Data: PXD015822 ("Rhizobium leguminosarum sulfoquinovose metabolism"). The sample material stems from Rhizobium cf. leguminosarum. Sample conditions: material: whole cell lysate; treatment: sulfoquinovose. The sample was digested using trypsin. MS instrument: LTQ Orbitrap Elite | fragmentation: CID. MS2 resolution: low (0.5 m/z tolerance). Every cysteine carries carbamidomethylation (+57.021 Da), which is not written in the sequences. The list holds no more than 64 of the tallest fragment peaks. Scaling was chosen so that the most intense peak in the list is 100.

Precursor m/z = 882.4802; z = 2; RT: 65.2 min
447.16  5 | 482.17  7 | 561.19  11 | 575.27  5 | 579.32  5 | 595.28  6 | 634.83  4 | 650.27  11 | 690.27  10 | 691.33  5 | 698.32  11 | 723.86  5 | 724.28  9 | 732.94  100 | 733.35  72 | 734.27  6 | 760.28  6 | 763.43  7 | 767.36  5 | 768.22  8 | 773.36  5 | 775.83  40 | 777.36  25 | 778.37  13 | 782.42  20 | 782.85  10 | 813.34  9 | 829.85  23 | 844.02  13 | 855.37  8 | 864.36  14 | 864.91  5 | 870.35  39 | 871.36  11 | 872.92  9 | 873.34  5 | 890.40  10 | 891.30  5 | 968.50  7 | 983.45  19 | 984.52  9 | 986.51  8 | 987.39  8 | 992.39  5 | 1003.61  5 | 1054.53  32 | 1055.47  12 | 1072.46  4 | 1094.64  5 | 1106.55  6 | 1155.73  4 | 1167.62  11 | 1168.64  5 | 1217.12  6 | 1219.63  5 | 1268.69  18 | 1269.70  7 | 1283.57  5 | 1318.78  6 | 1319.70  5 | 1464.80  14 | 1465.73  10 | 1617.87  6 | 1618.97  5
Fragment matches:
m/z 732.94: y_14^2
m/z 870.35: y_8
m/z 1054.53: y_10
m/z 782.42: y_15^2
m/z 983.45: y_9
m/z 1268.69: y_12
m/z 1464.80: y_14
m/z 1055.47: y_10+i
m/z 1167.62: y_11
m/z 561.19: y_5
m/z 698.32: y_6
m/z 871.36: y_8+i
m/z 1465.73: y_14+i
m/z 813.34: y_7
m/z 984.52: y_9+i
m/z 763.43: b_8-H2O
m/z 1269.70: y_12+i
m/z 1318.78: b_13
m/z 1617.87: b_16
m/z 1319.70: b_13+i
m/z 575.27: y_11-H2O^2
m/z 1168.64: y_11+i
m/z 579.32: b_6-H2O
m/z 1618.97: b_16+i
m/z 634.83: y_12^2
Rank 1: ISVPVTLAIGDHDEAVK (prob. 99%)
PTMs: none
Monoisotopic mass: 1762.9465 Da
Intensity explained: 48%
Bonds covered: 12 of 16
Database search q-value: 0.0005
Precursor neutral mass: 1762.946 Da